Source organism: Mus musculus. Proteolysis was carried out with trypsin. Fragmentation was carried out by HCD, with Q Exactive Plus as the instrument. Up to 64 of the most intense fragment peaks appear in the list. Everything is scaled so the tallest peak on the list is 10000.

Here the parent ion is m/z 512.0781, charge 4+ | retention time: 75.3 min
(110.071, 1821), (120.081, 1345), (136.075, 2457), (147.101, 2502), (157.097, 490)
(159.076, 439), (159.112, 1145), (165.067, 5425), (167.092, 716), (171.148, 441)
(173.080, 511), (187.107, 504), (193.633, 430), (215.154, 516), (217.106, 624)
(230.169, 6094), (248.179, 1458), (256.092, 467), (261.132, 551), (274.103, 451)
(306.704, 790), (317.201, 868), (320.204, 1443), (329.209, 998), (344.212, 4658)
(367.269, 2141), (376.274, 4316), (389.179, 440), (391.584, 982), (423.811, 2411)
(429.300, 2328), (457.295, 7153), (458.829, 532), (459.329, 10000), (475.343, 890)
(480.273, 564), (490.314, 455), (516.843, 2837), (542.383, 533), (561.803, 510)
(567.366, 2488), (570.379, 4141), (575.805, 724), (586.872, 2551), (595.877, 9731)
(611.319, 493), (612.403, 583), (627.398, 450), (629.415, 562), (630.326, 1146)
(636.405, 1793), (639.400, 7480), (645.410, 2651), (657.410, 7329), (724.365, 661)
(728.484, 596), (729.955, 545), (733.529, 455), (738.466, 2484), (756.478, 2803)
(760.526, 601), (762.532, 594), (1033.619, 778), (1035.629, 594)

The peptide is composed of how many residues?
Residues: 13.

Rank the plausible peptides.
[TMT6plex]-NILSVVGTDALK[TMT6plex]K[TMT6plex]
Est. probability: 99%

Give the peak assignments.
157.097 is VG internal, 159.076 is GT internal, 159.112 is SV-CO internal, 187.107 is SV internal, 230.169 is intact tag, 256.092 is GTD-H2O internal, 274.103 is GTD internal, 344.212 is b1, 367.269 is y2^2, 376.274 is y1, 423.811 is y3^2, 429.300 is a2, 457.295 is b2, 459.329 is y4^2, 516.843 is y5^2, 542.383 is a3, 567.366 is y6^2, 570.379 is b3, 586.872 is y7-H2O^2, 595.877 is y7^2, 629.415 is a4, 636.405 is y8-H2O^2, 639.400 is b4-H2O, 645.410 is y8^2, 657.410 is b4, 728.484 is a5, 733.529 is y2, 738.466 is y10^2, 756.478 is b5